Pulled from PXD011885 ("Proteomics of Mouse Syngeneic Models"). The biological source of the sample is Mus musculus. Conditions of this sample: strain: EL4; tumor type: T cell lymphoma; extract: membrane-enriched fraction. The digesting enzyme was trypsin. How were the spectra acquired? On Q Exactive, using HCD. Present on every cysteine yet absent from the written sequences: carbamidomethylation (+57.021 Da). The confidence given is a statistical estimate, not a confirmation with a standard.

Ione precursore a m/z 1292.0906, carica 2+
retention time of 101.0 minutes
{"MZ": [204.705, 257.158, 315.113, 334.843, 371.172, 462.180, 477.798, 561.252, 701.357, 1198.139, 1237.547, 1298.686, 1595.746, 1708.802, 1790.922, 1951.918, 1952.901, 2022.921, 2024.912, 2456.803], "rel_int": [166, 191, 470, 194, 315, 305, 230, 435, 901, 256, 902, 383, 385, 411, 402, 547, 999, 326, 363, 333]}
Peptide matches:
* PGCFVAGADINMLSSCTTPQEATR (0.90)
Molecular formula: C106H171N31O38S3
Precursor error: +4.0 ppm
Intensity explained: 50%
Bonds covered: 7 of 23
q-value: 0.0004
Taxon: Mus musculus
Neutral mass: 2582.167 Da
Order not shown by the fragments: P1-C3, G7-D9, I10-L13, S14-T18, P19-R24
Ion assignments:
315.113  b3
462.180  b4
561.252  b5
701.357  y6
1237.547  y11
1708.802  y15
1951.918  y18
2022.921  y19